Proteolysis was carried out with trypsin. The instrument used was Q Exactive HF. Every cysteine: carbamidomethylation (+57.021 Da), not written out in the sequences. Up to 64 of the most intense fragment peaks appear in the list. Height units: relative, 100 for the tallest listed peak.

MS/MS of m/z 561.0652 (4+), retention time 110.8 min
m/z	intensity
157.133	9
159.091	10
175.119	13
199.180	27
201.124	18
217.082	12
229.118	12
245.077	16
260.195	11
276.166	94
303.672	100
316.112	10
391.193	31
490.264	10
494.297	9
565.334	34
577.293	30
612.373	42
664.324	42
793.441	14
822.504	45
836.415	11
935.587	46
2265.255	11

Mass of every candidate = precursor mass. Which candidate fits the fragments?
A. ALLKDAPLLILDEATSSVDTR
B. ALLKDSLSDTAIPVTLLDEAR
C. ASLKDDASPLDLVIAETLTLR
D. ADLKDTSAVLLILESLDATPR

A. For the b and y ions, the match counts are 10 for A, 1 for B, 1 for C and 1 for D.

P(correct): 0.98
Matched peaks: y2+ 276.166; b9+ 935.587; b8+ 822.504; y6+ 664.324; b6+ 612.373; y3+ 391.193; y5+ 577.293; internal LD-CO 201.124; internal DE 245.077; y1+ 175.119; internal LD 229.118; internal DT 217.082; y8+ 836.415; internal DEA 316.112; y4+ 490.264; a2+ 157.133